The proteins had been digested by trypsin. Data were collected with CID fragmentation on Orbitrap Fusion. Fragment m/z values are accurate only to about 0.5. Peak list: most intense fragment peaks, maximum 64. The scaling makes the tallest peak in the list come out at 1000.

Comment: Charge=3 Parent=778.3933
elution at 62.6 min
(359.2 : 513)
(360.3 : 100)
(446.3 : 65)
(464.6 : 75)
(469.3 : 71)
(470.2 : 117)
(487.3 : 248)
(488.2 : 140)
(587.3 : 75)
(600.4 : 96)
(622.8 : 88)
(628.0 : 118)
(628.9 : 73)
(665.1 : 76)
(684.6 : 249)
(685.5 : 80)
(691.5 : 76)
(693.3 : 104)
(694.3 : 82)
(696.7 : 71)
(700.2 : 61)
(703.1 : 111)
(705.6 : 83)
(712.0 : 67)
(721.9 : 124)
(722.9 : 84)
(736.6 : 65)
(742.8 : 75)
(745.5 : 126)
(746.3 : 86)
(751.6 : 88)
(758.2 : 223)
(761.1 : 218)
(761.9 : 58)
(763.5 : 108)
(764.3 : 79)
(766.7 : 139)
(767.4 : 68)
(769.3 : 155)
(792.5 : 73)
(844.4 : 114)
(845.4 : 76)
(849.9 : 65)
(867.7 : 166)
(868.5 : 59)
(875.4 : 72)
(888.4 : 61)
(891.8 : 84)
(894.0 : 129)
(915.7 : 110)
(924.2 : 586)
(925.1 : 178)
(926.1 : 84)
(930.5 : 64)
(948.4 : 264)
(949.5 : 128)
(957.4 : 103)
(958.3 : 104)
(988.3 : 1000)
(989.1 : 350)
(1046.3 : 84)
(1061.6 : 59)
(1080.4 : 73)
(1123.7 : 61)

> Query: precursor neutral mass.
From (m/z − 1.00728) × 3 we get 2332.158 Da.

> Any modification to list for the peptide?
Modified: yes (oxidation on M8).

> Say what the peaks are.
y3 at 359.2, y3 iso1 at 360.3, y7^2 at 446.3, y4-H2O at 469.3, y4-NH3 at 470.2, y4 at 487.3, y5 at 600.4, b10-H2O^2 at 628.0, b11^2 at 693.3, y12-H2O^2 at 703.1, y12^2 at 712.0, b12^2 at 721.9, y6 at 763.5, y13^2 at 769.3, b14^2 at 867.7, b15^2 at 924.2, y8-H2O at 930.5, y8 at 948.4, y8 iso1 at 949.5, b16^2 at 988.3, y9 at 1061.6

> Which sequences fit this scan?
MREHEIDM[Oxidation]LTLGQYLQPSR
ID confidence: fairly confident, 85%
Close rivals: M[Oxidation]REHEIDMLTLGQYLQPSR [doubtful, 15%]
Too few site-determining ions to place the modification firmly.

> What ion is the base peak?
That's b16^2 at m/z 988.3, in other words the first 16 residues (MREHEIDMLTLGQYLQ), charge 2+.